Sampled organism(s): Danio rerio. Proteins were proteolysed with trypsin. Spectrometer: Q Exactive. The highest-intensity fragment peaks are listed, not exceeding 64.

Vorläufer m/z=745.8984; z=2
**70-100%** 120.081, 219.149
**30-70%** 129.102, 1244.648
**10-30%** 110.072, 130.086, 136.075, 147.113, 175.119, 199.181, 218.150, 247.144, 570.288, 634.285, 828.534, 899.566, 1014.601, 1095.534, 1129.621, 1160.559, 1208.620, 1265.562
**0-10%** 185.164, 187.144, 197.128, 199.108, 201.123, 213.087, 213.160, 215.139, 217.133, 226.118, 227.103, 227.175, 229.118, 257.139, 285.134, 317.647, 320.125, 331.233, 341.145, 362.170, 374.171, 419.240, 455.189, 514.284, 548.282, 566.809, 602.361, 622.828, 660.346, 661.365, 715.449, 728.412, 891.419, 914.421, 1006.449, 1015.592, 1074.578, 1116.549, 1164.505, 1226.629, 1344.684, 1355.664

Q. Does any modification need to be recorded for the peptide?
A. No.

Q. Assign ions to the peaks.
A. {"120.081": "F immonium", "219.149": "a2", "1244.648": "y11", "129.102": "y1-H2O", "147.113": "y1", "247.144": "b2", "199.181": "int. LI-CO", "218.150": "y2", "899.566": "y8", "130.086": "y1-NH3", "1160.559": "b10", "1014.601": "y9", "1129.621": "y10", "828.534": "y7", "602.361": "y5", "715.449": "y6", "1344.684": "b12", "201.123": "y2-NH3", "622.828": "y11^2+", "227.175": "int. LI", "1226.629": "y11-H2O", "362.170": "b3", "229.118": "int. DI", "331.233": "y3"}

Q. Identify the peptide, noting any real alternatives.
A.
1. FVDDDALIRDIAK	confident, 99%

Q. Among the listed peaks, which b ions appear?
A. b2, b3, b10 and b12.